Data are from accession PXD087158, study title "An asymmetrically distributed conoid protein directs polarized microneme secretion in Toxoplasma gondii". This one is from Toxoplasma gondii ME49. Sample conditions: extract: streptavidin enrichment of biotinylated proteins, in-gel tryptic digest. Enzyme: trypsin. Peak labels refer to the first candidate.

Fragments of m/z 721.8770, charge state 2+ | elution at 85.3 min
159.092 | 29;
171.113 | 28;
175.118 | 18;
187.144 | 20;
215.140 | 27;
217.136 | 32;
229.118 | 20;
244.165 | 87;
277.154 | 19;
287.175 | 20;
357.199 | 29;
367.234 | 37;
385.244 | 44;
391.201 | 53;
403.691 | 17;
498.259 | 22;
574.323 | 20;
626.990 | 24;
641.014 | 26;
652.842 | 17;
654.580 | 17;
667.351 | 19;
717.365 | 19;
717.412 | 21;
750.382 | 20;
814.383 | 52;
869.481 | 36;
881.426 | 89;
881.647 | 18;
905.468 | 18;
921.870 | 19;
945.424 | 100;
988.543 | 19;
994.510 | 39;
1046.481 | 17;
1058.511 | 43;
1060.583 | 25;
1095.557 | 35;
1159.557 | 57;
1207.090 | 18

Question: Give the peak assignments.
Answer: 945.424 [y7] | 881.426 [y7-64] | 244.165 [y2] | 1159.557 [y9] | 391.201 [y3] | 814.383 [y6] | 385.244 [b4] | 1058.511 [y8] | 994.510 [y8-64] | 367.234 [b4-18] | 1095.557 [y9-64] | 171.113 [b2] | 215.140 [internal LT] | 187.144 [internal LT-28] | 750.382 [y6-64] | 667.351 [y5] | 277.154 [internal YL]

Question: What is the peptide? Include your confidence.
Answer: GILTLMM(ox)YLM(ox)PK (high, 98%)

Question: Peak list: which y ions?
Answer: y2, y3, y5, y6, y7, y8 and y9.

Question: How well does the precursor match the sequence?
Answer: The m/z should be 721.8764 in theory, so the error is +0.8 ppm.